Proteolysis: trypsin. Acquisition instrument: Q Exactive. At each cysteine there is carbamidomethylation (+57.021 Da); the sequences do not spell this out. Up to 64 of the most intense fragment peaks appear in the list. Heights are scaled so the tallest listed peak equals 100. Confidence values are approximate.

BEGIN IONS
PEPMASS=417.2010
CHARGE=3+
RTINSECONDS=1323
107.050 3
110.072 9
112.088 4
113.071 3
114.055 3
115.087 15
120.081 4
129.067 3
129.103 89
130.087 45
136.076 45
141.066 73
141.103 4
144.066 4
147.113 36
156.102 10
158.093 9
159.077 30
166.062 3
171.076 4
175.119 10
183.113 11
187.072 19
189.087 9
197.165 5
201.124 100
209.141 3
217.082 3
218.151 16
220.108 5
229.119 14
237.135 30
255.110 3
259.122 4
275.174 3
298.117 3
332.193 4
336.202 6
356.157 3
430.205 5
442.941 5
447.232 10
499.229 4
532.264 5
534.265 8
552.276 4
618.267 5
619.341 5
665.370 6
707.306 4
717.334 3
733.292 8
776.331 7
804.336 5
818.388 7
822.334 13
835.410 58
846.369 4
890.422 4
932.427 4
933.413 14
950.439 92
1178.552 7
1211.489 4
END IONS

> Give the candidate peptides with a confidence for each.
- ADIDTDRMNAK - very strong, 99%

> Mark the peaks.
112.09 imm(R-NH3); 129.10 y1-H2O; 130.09 y1-NH3; 147.11 y1; 159.08 a2; 187.07 b2; 189.09 internal-DT-CO; 201.12 y2-NH3; 217.08 internal-DT; 218.15 y2; 229.12 internal-DI; 332.19 y3; 532.26 y9 2+; 619.34 y5; 717.33 y6-NH3; 818.39 y7-NH3; 835.41 y7; 932.43 y8-H2O; 933.41 y8-NH3; 950.44 y8; 1178.55 y10
Probably mixed in: VHVTDYSNASR, 3+, precursor 416.87. Ions: 175.12 y1; 237.14 b2; 336.20 b3; 447.23 y4; 534.27 y5; 552.28 b5